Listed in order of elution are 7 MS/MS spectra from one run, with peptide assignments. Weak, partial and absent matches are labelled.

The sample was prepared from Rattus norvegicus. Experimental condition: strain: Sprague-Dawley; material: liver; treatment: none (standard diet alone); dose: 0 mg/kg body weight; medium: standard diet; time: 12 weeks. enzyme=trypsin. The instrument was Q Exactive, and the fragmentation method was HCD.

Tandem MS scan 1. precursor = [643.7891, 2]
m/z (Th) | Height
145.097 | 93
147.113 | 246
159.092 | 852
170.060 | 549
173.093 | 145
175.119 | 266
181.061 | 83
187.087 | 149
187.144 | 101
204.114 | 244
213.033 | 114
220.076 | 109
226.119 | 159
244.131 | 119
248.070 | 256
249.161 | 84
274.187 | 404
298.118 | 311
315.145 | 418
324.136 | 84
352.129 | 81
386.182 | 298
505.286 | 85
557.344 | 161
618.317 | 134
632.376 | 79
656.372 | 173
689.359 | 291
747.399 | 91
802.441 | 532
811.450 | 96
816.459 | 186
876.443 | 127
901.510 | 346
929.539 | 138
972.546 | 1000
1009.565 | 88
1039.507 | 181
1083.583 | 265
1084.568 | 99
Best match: SC[+57.0215]YEDGW[+15.9949]LIK
Probability: 70%
Fragment ions:
| m/z | ion |
|---|---|
| 159.09 | imm(W) |
| 248.07 | b2 |
| 147.11 | y1 |
| 1039.51 | y8 |
| 557.34 | y4-H2O |
| 876.44 | y7 |
| 220.08 | a2 |
| 747.40 | y6 |
| 632.38 | y5 |

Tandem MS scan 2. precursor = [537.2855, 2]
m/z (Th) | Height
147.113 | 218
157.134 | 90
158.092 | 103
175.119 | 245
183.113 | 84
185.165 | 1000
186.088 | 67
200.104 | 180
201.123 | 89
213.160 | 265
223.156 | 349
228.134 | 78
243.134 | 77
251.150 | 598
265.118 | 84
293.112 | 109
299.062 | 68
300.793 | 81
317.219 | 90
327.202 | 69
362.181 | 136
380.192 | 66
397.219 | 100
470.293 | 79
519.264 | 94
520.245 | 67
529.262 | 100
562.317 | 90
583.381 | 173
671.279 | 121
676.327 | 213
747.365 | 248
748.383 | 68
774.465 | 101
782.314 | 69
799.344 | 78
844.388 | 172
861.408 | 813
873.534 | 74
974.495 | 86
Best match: VINAFDD[-18.0106]GLK
Probability: 45%
Close rivals: VINAFD[-18.0106]DGLK 45%
Fragment ions (first sequence):
| m/z | ion |
|---|---|
| 185.17 | a2 |
| 861.41 | y8 |
| 213.16 | b2 |
| 747.37 | y7 |
| 147.11 | y1 |
| 676.33 | y6 |
| 844.39 | y8-NH3 |
| 158.09 | internal NA-CO |
| 529.26 | y5 |
| 317.22 | y3 |
| 974.50 | y9 |
| 228.13 | internal IN |
| 327.20 | b3 |
| 186.09 | internal NA |

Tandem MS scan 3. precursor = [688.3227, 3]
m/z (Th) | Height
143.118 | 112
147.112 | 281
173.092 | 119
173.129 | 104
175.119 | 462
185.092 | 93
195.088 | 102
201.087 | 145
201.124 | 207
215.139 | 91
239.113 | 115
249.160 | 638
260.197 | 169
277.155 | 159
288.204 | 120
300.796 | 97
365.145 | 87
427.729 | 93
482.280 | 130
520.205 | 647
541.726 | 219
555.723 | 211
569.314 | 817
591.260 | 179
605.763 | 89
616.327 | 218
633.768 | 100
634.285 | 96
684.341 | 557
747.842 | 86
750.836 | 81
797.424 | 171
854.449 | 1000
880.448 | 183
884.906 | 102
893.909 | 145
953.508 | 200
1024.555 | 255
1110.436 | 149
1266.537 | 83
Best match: YLGTQPEPDAVGLDSGHIR with a calcium ion in place of two protons (+37.947 Da); the site is not settled
Probability: 90%
Fragment ions:
| m/z | ion |
|---|---|
| 854.45 | y8 |
| 569.31 | y5 |
| 249.16 | a2 |
| 684.34 | y6 |
| 175.12 | y1 |
| 1024.56 | y10 |
| 953.51 | y9 |
| 797.42 | y7 |
| 277.16 | b2 |
| 1110.44 | b10 |
| 893.91 | y17 2+ |
| 482.28 | y4 |
| 288.20 | y2 |
| 195.09 | internal GH |
| 884.91 | y17-H2O 2+ |
| 427.73 | y8 2+ |
| 1266.54 | b12 |
| 750.84 | y14 2+ |

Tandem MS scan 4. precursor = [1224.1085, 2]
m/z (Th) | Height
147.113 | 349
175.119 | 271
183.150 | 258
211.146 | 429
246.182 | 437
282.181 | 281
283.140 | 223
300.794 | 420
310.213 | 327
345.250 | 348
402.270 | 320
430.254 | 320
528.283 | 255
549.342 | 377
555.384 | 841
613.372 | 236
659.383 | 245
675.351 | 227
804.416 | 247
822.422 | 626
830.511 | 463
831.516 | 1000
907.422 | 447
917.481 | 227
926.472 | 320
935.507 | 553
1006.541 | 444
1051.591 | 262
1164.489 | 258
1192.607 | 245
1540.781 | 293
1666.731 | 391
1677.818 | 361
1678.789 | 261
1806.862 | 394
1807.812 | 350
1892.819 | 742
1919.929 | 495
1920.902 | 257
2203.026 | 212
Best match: GGSVQVLEDQELTC[+57.0215]QPEPLVVK plus a sodium ion in place of a proton (+21.982 Da), site not determined
Probability: 40%
Fragment ions:
| m/z | ion |
|---|---|
| 555.38 | y5 |
| 1892.82 | b17 |
| 1919.93 | y16 |
| 907.42 | b9 |
| 246.18 | y2 |
| 1806.86 | y15 |
| 1666.73 | b15 |
| 1677.82 | y14 |
| 147.11 | y1 |
| 345.25 | y3 |
| 310.21 | internal PLV |
| 1540.78 | y13 |
| 528.28 | b6 |
| 283.14 | b4-H2O |

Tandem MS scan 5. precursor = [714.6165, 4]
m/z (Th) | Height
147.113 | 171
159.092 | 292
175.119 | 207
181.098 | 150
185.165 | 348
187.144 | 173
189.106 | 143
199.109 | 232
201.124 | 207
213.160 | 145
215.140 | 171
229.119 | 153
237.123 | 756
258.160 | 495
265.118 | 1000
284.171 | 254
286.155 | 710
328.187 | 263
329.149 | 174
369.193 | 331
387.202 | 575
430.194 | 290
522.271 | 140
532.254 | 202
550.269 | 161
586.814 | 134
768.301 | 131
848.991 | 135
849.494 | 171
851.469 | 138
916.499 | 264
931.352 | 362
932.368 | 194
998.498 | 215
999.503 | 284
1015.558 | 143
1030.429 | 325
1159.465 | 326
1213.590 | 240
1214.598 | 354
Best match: VM[+15.9949]DHPGN[+0.9840]YVEPTIVTGLVHDAPIVHK
Probability: 50%
Close rivals: VMDHP[+15.9949]GN[+0.9840]YVEPTIVTGLVHDAPIVHK 35%
Fragment ions (first sequence):
| m/z | ion |
|---|---|
| 931.35 | b8 |
| 1159.47 | b10 |
| 1030.43 | b9 |
| 916.50 | y8 |
| 284.17 | y2 |
| 532.25 | b5-CH4SO |
| 849.49 | y16 2+ 13C |
| 147.11 | y1 |
| 1015.56 | y9 |
| 848.99 | y16 2+ |
| 768.30 | b7 |

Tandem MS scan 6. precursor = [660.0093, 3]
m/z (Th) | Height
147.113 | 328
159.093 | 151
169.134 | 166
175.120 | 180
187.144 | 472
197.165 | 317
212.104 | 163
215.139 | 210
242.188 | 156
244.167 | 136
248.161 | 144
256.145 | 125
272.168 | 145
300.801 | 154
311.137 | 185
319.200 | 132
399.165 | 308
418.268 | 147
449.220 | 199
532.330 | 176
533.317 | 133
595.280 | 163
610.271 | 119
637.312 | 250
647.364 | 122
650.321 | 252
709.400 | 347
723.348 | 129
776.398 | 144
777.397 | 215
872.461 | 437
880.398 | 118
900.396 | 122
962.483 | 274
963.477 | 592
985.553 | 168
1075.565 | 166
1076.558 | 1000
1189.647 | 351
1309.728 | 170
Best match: VGNPWDPNILYGPLH[+57.0215]TK
Probability: 35%
Fragment ions:
| m/z | ion |
|---|---|
| 872.46 | y7 |
| 709.40 | y6 |
| 147.11 | y1 |
| 399.17 | internal PWD |
| 1309.73 | y11 |
| 985.55 | y8 |
| 159.09 | imm(W) |
| 248.16 | y2 |
| 723.35 | internal PWDPNI |
| 880.40 | b8 |

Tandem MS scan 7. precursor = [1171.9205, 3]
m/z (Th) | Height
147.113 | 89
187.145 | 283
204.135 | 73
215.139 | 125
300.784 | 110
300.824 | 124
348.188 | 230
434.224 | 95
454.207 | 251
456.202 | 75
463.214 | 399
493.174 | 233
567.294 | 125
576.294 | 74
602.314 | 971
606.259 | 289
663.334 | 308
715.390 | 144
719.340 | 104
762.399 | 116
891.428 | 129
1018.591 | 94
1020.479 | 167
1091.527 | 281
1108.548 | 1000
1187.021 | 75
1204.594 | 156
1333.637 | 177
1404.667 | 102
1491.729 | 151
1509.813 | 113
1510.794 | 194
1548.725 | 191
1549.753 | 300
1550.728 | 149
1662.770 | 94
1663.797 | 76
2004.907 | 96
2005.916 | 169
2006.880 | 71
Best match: TIGTKPVAHIDQFTPDMLGSAELAEEVSLN[+0.9840]GSGK
Probability: 98%
Fragment ions:
| m/z | ion |
|---|---|
| 463.21 | y5 |
| 663.33 | y7 |
| 187.15 | a2 |
| 1091.53 | y11 |
| 348.19 | y4 |
| 1548.73 | y16 |
| 1333.64 | y13 |
| 2005.92 | y20 13C |
| 1020.48 | y10 |
| 1204.59 | y12 |
| 1491.73 | y15 |
| 891.43 | y9 |
| 215.14 | b2 |
| 762.40 | y8 |
| 1509.81 | b14 |
| 1404.67 | y14 |
| 2004.91 | y20 |
| 1018.59 | b10 |
| 147.11 | y1 |
| 576.29 | y6 |
| 204.14 | y2 |